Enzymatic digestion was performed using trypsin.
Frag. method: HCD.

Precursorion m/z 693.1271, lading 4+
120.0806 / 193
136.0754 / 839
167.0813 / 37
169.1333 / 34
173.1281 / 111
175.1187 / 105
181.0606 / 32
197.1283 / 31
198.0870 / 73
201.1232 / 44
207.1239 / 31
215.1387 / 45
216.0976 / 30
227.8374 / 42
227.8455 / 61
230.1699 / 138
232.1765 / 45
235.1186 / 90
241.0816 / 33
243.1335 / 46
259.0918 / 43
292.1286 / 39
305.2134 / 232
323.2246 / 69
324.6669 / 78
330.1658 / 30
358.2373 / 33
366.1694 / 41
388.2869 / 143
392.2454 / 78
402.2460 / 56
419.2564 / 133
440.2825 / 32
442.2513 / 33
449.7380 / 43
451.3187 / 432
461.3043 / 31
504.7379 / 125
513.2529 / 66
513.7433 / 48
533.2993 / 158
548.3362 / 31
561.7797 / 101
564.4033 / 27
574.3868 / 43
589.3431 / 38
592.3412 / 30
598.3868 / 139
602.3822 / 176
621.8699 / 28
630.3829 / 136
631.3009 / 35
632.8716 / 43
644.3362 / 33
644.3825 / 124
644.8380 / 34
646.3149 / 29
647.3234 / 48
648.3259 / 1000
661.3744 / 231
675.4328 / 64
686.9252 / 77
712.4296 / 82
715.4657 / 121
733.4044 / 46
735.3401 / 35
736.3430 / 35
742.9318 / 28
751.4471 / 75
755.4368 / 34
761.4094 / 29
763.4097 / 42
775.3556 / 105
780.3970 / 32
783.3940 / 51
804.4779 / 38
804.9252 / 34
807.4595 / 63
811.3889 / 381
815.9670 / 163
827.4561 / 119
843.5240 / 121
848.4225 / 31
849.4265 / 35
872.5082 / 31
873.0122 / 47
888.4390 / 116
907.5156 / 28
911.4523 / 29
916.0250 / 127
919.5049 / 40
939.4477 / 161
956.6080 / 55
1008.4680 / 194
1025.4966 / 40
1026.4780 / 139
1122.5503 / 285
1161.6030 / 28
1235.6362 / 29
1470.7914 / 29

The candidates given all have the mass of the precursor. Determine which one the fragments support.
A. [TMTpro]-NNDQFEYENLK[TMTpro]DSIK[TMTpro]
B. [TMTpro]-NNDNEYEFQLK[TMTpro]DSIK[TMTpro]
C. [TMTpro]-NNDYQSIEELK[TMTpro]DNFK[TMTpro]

Option C, [TMTpro]-NNDYQSIEELK[TMTpro]DNFK[TMTpro]. Matched b and y ion counts: 5 for A, 5 for B and 16 for C.

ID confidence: almost certain
Annotated peaks: y1 +K[TMTpro] (451.3187), y2 +F (598.3868), y3 +N (712.4296), y4 +D (827.4561), y5(2+) +K[TMTpro] (630.3829), y6(2+) +L (686.9252), y7(2+) +E (751.4471), y8(2+) +E (815.9670), y9(2+) +I (872.5082), y10(2+) +S (916.0250), b1 +[TMTpro]-N (419.2564), b2 +N (533.2993), b3 +D (648.3259), b4 +Y (811.3889), b5 +Q (939.4477), b6 +S (1026.4780), y5-17(2+) (621.8699), y7-17(2+) (742.9318), y8-17(2+) (807.4595), y10-17(2+) (907.5156), b3-17 (631.3009), b6-18 (1008.4680), a4 (783.3940), a5 (911.4523), int(SI-28) (173.1281), int(QS-18) (198.0870), int(SI) (201.1232), int(IE-28) (215.1387), int(QS) (216.0976), int(EE-18) (241.0816), int(IE) (243.1335), int(EE) (259.0918), int(YQ) (292.1286), int(SIE) (330.1658), int(K[TMTpro]D) (548.3362), int(ELK[TMTpro]) (675.4328), int(EELK[TMTpro]) (804.4779), imm. F (120.0806), imm. Y (136.0754), whole tag (305.2134), y9(2+)+i (873.0122)
Probably co-isolated: [TMTpro]-SPLLQLPHIEEDNLR [z=3] - y1 (175.1187), y3 (402.2460), b3 (602.3822), y5 (646.3149), b4 (715.4657), y6 (775.3556), b5 (843.5240), y7 (888.4390), b6 (956.6080), y8 (1025.4966), y9 (1122.5503), y10 (1235.6362)